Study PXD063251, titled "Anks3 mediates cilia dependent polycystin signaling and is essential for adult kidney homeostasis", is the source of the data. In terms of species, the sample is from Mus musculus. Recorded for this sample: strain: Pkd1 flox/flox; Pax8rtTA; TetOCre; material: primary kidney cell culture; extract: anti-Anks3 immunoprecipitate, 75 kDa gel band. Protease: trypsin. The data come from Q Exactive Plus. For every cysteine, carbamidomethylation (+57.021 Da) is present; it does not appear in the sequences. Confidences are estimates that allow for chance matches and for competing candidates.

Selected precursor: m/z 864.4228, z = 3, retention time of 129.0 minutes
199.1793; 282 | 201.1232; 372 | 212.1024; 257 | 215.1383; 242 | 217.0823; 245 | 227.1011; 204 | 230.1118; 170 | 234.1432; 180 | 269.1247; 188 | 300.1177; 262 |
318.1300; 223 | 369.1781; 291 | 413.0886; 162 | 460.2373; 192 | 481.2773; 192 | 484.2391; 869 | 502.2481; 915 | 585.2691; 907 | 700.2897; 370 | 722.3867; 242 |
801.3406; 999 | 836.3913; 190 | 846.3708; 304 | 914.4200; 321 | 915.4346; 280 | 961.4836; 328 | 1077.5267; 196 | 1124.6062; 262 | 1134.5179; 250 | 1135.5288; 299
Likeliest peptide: TDTIAIPNGVITSSSGYITN[Deamidated]GYMSK (0.90)
Modified residues: deamidation on N20; Chemical formula: C112H179N27O41S; Monoisotopic mass: 2590.2472 Da; Error: -0.3 ppm; Share of listed intensity explained: 66%; Bond coverage: 9 of 24; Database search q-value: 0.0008; Measured neutral mass: 2590.247 Da; Residues the ladder does not order: T1-D2, I4-A5, I6-S15, G16-Y17, G21-M23, S24-K25
Peak identities:
mz,ion
212.1024,internal PN
215.1383,internal TI
217.0823,b2
234.1432,y2
269.1247,internal PNG
300.1177,b3-18
318.1300,b3
481.2773,internal PNGVI
484.2391,b5-18
502.2481,b5
585.2691,y5
700.2897,y6
801.3406,y7
914.4200,y8
1134.5179,y10
1135.5288,y10 M+1